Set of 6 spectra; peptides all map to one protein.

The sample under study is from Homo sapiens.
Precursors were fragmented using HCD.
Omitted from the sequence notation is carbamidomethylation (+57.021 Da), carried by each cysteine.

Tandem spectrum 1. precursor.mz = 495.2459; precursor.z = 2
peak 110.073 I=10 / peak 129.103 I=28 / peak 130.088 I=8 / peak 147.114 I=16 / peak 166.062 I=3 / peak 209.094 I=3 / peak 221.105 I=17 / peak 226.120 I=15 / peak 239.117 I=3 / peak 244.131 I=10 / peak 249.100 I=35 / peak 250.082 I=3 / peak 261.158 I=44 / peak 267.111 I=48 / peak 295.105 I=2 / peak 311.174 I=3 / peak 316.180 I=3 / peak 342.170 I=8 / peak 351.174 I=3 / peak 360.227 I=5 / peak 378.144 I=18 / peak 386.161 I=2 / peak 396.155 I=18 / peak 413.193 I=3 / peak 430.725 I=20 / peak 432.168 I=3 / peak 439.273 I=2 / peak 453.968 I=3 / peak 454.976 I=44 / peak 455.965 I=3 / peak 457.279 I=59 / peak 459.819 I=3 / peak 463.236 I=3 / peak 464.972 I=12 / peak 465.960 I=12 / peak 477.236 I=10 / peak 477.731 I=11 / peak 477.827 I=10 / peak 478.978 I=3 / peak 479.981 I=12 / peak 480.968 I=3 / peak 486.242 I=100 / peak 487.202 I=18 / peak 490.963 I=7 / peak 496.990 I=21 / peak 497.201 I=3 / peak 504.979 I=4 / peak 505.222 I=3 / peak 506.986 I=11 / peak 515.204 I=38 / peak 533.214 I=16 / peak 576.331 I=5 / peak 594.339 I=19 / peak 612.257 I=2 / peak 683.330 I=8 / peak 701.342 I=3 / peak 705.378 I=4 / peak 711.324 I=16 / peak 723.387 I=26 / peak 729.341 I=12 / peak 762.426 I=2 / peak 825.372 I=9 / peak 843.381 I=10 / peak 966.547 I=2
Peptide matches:
1. EHEHPVNK, probability 99%
Labelled peaks: 110.073 Imm-H | 129.103 y1-18 | 130.088 y1-17 | 147.114 y1 | 239.117 a2 | 244.131 y2-17 | 249.100 b2-18 | 261.158 y2 | 267.111 b2 | 311.174 int. PVN | 360.227 y3 | 378.144 b3-18 | 396.155 b3 | 413.193 b7-18^2+ | 430.725 y7^2+ | 439.273 y4-18 | 457.279 y4 | 463.236 int. EHPV | 486.242 precursor-18^2+ | 505.222 a4 | 515.204 b4-18 | 533.214 b4 | 594.339 y5 | 612.257 b5-18 | 701.342 a6 | 705.378 y6-18 | 711.324 b6-18 | 723.387 y6 | 729.341 b6 | 825.372 b7-18 | 843.381 b7

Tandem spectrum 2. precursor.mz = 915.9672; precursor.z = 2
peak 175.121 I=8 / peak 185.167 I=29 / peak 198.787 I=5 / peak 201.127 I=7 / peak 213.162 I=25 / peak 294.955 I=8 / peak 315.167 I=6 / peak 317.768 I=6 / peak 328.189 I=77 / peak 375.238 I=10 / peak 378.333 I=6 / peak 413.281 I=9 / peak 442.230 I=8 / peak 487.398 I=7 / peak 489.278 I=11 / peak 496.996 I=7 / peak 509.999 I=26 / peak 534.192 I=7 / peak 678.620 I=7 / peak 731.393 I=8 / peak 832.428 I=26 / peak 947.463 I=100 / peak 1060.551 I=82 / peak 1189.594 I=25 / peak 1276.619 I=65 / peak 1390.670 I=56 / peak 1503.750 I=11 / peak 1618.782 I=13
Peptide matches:
1. LVDLNSEIDTNQNSLR, probability 99%
Labelled peaks: 175.121 y1 | 185.167 a2 | 201.127 int. SL | 213.162 b2 | 315.167 int. LNS | 328.189 b3 | 375.238 y3 | 442.230 int. VDLN | 489.278 y4 | 731.393 y6 | 832.428 y7 | 947.463 y8 | 1060.551 y9 | 1189.594 y10 | 1276.619 y11 | 1390.670 y12 | 1503.750 y13 | 1618.782 y14

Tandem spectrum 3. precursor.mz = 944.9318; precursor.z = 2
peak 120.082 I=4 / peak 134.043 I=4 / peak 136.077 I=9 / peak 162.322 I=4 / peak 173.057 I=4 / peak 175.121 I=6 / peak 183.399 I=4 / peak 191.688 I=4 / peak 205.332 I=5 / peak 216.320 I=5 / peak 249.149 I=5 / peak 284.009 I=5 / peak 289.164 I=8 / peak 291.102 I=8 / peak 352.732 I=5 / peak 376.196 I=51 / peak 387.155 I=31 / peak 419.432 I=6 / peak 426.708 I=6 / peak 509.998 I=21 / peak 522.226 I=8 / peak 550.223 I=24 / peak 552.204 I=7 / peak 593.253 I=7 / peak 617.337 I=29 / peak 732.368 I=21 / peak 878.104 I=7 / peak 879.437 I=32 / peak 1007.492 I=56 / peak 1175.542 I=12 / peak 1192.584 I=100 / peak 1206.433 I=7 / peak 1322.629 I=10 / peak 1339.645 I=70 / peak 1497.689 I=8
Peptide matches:
1. GDVDYFGQQFDQISNR, probability 99%
Labelled peaks: 120.082 Imm-F | 136.077 Imm-Y | 173.057 b2 | 175.121 y1 | 289.164 y2 | 376.196 y3 | 387.155 b4 | 522.226 a5 | 550.223 b5 | 617.337 y5 | 732.368 y6 | 879.437 y7 | 1007.492 y8 | 1175.542 y10-17 | 1192.584 y10 | 1322.629 y11-17 | 1339.645 y11

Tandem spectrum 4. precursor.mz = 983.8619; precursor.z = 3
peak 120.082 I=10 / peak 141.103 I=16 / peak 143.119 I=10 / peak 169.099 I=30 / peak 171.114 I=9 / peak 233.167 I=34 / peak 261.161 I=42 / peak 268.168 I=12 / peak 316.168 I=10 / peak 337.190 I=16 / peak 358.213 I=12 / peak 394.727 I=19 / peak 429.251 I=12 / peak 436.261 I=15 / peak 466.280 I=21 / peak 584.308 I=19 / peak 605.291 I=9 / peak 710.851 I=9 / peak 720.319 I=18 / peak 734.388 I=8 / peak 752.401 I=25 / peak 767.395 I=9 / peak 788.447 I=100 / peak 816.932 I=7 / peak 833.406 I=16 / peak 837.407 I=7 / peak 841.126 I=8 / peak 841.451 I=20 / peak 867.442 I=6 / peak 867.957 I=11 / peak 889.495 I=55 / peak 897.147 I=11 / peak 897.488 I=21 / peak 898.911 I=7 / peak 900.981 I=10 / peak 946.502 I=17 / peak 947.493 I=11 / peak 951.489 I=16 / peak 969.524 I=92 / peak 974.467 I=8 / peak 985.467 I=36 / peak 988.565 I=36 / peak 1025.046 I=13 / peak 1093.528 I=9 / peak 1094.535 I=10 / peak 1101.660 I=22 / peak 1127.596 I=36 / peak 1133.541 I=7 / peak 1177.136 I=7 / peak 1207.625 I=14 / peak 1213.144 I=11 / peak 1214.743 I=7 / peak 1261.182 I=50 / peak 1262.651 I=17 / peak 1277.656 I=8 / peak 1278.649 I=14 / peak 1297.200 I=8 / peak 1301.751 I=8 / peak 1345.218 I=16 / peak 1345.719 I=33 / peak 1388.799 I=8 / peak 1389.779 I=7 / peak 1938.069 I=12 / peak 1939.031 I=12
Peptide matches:
1. IFPAPAVSTQPPSMHSSLLVTPPQPPPR, probability 99%
Labelled peaks: 120.082 Imm-F | 141.103 int. PA-28 | 143.119 int. AV-28 | 169.099 int. PA | 171.114 int. AV | 233.167 a2 | 261.161 b2 | 268.168 int. PAV | 316.168 int. FPA | 337.190 int. PAPA | 358.213 b3 | 394.727 y7^2+ | 429.251 b4 | 436.261 int. PAPAV | 466.280 y4 | 584.308 int. PAVSTQ | 788.447 y7 | 889.495 y8 | 897.147 y26^3+ | 897.488 y26^3+ isotope | 969.524 y18^2+ | 988.565 y9 | 1025.046 y19-17^2+ | 1101.660 y10 | 1127.596 y21^2+ | 1177.136 y22^2+ | 1214.743 y11 | 1261.182 y24^2+ | 1301.751 y12 | 1345.218 y26^2+ | 1345.719 y26^2+ isotope | 1388.799 y13

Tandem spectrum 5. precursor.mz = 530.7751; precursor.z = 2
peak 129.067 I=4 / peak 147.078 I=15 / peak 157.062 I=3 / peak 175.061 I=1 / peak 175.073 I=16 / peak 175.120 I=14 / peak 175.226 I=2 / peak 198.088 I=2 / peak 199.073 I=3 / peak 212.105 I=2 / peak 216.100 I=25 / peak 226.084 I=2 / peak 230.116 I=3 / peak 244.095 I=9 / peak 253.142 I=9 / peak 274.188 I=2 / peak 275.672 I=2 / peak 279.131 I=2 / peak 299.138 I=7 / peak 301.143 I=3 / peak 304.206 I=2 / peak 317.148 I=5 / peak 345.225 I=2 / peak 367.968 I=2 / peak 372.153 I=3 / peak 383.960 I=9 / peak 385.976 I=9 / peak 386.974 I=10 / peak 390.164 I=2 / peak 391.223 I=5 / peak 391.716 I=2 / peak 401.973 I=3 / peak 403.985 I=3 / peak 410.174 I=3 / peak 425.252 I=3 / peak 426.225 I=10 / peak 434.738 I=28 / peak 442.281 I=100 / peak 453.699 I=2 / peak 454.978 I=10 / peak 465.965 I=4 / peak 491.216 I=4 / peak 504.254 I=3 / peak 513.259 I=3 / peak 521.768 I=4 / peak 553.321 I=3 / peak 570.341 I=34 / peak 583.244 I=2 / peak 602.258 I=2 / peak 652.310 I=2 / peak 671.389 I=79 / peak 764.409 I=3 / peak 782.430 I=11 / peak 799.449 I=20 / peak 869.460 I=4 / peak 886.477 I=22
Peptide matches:
1. SSSQTQPAVR, probability 99%
Labelled peaks: 147.078 a2 | 157.062 b2-18 | 175.073 b2 | 175.120 y1 | 198.088 int. SQ-18 | 212.105 int. QT-18 | 216.100 int. SQ | 230.116 int. QT | 244.095 b3-18 | 274.188 y2 | 299.138 int. SQT-18 | 317.148 int. SQT | 345.225 y3 | 372.153 b4-18 | 390.164 b4 | 391.223 y7-18^2+ | 391.716 y7-17^2+ | 425.252 y4-17 | 434.738 y8-18^2+ | 442.281 y4 | 491.216 b5 | 521.768 precursor-18^2+ | 570.341 y5 | 671.389 y6 | 799.449 y7 | 869.460 y8-17 | 886.477 y8

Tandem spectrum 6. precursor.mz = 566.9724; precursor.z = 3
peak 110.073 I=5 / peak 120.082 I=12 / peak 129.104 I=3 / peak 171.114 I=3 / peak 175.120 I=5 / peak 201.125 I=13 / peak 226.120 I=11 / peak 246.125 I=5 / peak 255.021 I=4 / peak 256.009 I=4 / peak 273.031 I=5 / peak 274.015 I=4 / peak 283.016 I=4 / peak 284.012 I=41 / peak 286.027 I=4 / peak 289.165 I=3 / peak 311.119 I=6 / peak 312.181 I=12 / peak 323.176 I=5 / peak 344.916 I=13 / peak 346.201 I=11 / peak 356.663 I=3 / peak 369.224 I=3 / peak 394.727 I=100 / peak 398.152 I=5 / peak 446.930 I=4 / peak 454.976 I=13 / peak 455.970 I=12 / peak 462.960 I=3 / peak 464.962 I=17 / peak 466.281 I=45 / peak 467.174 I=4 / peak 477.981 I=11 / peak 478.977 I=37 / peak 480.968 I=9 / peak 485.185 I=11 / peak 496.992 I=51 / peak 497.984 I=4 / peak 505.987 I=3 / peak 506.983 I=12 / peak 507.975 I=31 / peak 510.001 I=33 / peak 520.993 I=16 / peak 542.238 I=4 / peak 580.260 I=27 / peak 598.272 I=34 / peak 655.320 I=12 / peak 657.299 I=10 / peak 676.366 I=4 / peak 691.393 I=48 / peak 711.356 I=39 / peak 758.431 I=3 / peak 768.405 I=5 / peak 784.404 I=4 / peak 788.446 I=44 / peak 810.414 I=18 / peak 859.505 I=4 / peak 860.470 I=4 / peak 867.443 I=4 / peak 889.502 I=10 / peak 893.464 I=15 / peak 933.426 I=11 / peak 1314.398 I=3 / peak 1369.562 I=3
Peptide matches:
1. [Acetyl]-MHSSLLVTPPQPPPR, probability 99%
Labelled peaks: 110.073 Imm-H | 175.120 y1 | 201.125 int. SL | 226.120 int. PQ | 311.119 b2 | 323.176 int. PPQ | 346.201 y6^2+ | 369.224 y3 | 394.727 y7^2+ | 398.152 b3 | 466.281 y4 | 467.174 b4-18 | 485.185 b4 | 580.260 b5-18 | 598.272 b5 | 691.393 y6 | 711.356 b6 | 788.446 y7 | 889.502 y8 | 893.464 b8-18

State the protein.
Disabled homolog 2 (DAB2, P98082).

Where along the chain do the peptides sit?
EHEHPVNK (113-120), LVDLNSEIDTNQNSLR (236-251), GDVDYFGQQFDQISNR (338-353), SSSQTQPAVR (367-376), IFPAPAVSTQPPSMHSSLLVTPPQPPPR (598-625), MHSSLLVTPPQPPPR (611-625).

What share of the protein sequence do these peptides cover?
Of 770 residues, they cover 78 (10%).